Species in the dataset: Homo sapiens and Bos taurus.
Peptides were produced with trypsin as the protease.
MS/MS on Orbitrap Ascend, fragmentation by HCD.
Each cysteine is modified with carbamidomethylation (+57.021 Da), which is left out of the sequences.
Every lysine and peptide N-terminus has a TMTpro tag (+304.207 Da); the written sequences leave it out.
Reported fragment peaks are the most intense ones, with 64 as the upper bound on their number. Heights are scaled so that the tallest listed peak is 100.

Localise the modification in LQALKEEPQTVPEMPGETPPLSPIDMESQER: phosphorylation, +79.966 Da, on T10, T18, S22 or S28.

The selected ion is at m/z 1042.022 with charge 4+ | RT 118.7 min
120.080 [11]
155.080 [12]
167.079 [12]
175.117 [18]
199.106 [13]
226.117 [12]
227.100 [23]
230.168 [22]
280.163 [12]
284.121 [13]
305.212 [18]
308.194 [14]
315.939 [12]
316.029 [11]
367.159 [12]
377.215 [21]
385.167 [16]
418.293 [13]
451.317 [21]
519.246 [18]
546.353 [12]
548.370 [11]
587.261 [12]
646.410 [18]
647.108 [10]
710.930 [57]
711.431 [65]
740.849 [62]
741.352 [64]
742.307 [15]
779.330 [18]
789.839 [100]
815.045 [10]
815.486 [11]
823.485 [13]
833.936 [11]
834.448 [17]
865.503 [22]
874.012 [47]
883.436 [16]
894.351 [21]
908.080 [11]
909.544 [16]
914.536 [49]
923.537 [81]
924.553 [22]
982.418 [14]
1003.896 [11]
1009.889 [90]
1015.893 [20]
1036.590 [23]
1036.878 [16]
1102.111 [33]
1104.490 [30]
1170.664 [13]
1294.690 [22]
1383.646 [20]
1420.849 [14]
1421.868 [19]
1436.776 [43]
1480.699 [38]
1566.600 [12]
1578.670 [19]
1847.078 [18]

The modified residue is S22: LQALKEEPQTVPEMPGETPPLS(ph)PIDMESQER. The evidence from y13++ at 789.839 and y13 at 1578.670 fits S22 and not T18. There is a fit between y4 at 519.246, y7 at 894.351 and y9 at 1104.490 and S22, and none between y4 at 519.246, y7 at 894.351 and y9 at 1104.490 and S28. Fits S22, not T10: y13++ at 789.839, b10++ at 874.012 and b11++ at 923.537.

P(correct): 0.99
Assigned peaks: 155.080 int PG | 175.117 y1 | 199.106 int TP | 226.117 int PQ | 227.100 int EP | 284.121 int PGE | 305.212 cleaved tag | 308.194 int PPL | 385.167 int PGET | 418.293 b1 | 519.246 y4 | 546.353 b2 | 587.261 y10-H3PO4++ | 646.410 b6++ | 710.930 b7++ | 711.431 b7++ isotope | 740.849 y13-H3PO4++ | 741.352 y13-H3PO4++ isotope | 779.330 y6 | 789.839 y13++ | 823.485 b9++ | 865.503 b10-NH3++ | 874.012 b10++ | 894.351 y7 | 914.536 b11-H2O++ | 923.537 b11++ | 1036.590 b13++ | 1102.111 b14++ | 1104.490 y9 | 1383.646 y12-H3PO4 | 1420.849 b7 | 1480.699 y13-H3PO4 | 1578.670 y13